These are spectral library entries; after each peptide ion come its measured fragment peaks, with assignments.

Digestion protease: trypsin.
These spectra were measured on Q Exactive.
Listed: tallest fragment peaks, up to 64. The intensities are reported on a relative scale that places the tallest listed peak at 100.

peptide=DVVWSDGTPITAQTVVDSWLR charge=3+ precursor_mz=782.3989
101.0712: 11.1% immonium Q
111.0728: 2.9%
114.8538: 2.9%
120.0810: 5.4%
127.0864: 11.7%
130.0649: 7.0%
133.8510: 3.4%
136.0755: 4.7%
139.8945: 3.4%
145.0971: 4.1% internal-TA-CO
159.0914: 57.2% immonium W
168.4135: 3.0%
173.0925: 4.0% internal-TA
173.1281: 11.7% internal-TV-CO
175.1190: 23.7% y1
183.1495: 27.8% internal-PI-CO
187.0897: 3.8%
187.1078: 78.3% a2
201.1231: 2.7% internal-TV
211.1446: 14.2% internal-PI
212.1029: 5.0%
215.1026: 100.0% b2
215.1385: 4.7% internal-IT
258.1607: 8.1% internal-VW-CO
271.1772: 6.2% y2-NH3
286.1547: 7.0% internal-VW
288.2024: 4.2% y2
294.1811: 17.5% internal-TPI-H2O
301.1525: 3.8% internal-TAQ
312.1914: 13.6% internal-TPI
314.1711: 37.0% b3
371.1324: 4.3%
384.1850: 5.5%
444.2855: 12.6%
457.2552: 3.5% y3-NH3
474.2835: 5.2% y3
500.2526: 4.9% b4
511.2866: 4.7% internal-PITAQ
561.3157: 57.4% y4
676.3418: 33.2% y5
775.4028: 58.4% y6
789.9298: 4.0%
860.3682: 6.6% b8
874.4720: 36.7% y7
975.5213: 57.4% y8
1086.5607: 8.3% y9-NH3
1103.5859: 7.1% y9
1174.6219: 24.0% y10
1275.6620: 10.7% y11
1276.6475: 16.3%
1340.5442: 5.2%
1357.1586: 4.8%
1485.7898: 5.9% y13
Probability correct: 0.99

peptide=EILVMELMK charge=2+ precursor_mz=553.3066
102.0553: 10.2% a1
104.0537: 9.0% immonium M
120.0814: 22.4%
129.0667: 19.9%
129.1028: 18.2% y1-H2O
130.0866: 11.8% y1-NH3
136.0758: 5.7%
143.1180: 3.5%
144.0665: 1.5%
147.1129: 23.6% y1
148.7175: 1.5%
155.0817: 3.1%
155.1187: 2.1%
169.1329: 3.7%
170.1177: 6.5%
173.1291: 1.8%
175.1187: 7.5%
185.1654: 18.9% internal-LV-CO
197.1296: 31.6%
198.7030: 1.4%
203.1212: 6.0% internal-VM-CO
213.1612: 13.1% internal-LV
215.1396: 100.0% a2
225.1243: 7.9% b2-H2O
231.1165: 10.5% internal-VM
233.0948: 2.5% internal-ME-CO
236.6547: 1.7%
243.1347: 27.2% b2
245.1338: 1.6% internal-LM
260.1422: 5.8% y2-H2O
261.0911: 36.1% internal-ME
278.1545: 32.8% y2
281.1502: 1.7%
288.2029: 10.5%
310.2079: 1.9%
332.2414: 1.7%
338.2081: 7.1% b3-H2O
342.2031: 2.9%
344.2017: 2.5% internal-LVM
356.1697: 2.8%
356.2153: 3.6% b3
360.1599: 19.4% internal-VME
374.1752: 41.2% internal-MEL
391.2374: 24.3% y3
427.2835: 3.0%
433.2676: 3.4%
437.2755: 2.3% b4-H2O
440.5897: 1.7%
442.3619: 6.6%
445.2479: 4.3%
451.1973: 1.9%
466.3675: 1.9%
467.5811: 2.0%
473.2414: 11.6% internal-LVME
502.2709: 2.9% y4-H2O
505.2112: 2.3%
520.2811: 11.7% y4
549.2288: 2.2%
651.3275: 33.1% y5
652.3214: 11.5%
679.3440: 3.0%
750.3826: 15.6% y6
863.4689: 10.4% y7
865.4840: 2.9%
Probability correct: 0.99